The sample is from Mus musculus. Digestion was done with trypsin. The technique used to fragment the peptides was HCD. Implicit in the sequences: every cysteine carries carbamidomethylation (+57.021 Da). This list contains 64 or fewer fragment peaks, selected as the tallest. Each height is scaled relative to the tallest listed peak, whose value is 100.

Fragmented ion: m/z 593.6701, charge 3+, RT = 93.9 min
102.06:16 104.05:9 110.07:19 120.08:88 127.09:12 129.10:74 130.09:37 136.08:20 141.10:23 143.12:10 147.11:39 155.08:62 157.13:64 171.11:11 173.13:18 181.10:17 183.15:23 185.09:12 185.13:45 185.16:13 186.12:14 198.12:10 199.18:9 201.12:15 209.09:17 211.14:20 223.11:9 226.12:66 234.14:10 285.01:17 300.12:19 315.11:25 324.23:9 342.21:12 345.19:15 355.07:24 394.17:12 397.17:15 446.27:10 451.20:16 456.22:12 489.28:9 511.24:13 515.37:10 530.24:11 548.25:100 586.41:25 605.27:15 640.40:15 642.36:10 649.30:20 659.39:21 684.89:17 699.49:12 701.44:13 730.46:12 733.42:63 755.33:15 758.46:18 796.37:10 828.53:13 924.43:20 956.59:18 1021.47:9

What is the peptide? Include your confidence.
LAEPPSDIQEIALRVK 0.99

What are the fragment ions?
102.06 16 immonium E
104.05 9 unknown
110.07 19 unknown
120.08 88 unknown
127.09 12 unknown
129.10 74 y1-H2O
130.09 37 y1-NH3
136.08 20 unknown
141.10 23 unknown
143.12 10 unknown
147.11 39 y1
155.08 62 unknown
157.13 64 a2
171.11 11 unknown
173.13 18 unknown
181.10 17 unknown
183.15 23 unknown
185.09 12 unknown
185.13 45 b2
185.16 13 unknown
186.12 14 unknown
198.12 10 unknown
199.18 9 unknown
201.12 15 unknown
209.09 17 unknown
211.14 20 unknown
223.11 9 unknown
226.12 66 unknown
234.14 10 unknown
285.01 17 unknown
300.12 19 int(PSD)
315.11 25 unknown
324.23 9 unknown
342.21 12 unknown
345.19 15 unknown
355.07 24 unknown
394.17 12 unknown
397.17 15 int(PPSD)
446.27 10 unknown
451.20 16 unknown
456.22 12 unknown
489.28 9 unknown
511.24 13 unknown
515.37 10 y4
530.24 11 unknown
548.25 100 unknown
586.41 25 y5
605.27 15 unknown
640.40 15 unknown
642.36 10 unknown
649.30 20 unknown
659.39 21 unknown
684.89 17 y12++
699.49 12 y6
701.44 13 unknown
730.46 12 unknown
733.42 63 y13++
755.33 15 unknown
758.46 18 unknown
796.37 10 unknown
828.53 13 y7
924.43 20 unknown
956.59 18 y8
1021.47 9 unknown

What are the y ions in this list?
y1, y4, y5, y6, y7, y8, y12 and y13.

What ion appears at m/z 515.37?
That peak, m/z 515.37, is y4: the last 4 residues (LRVK), charge 1+.

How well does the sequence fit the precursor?
Theoretical m/z = 593.6719, thus error = -3.0 ppm.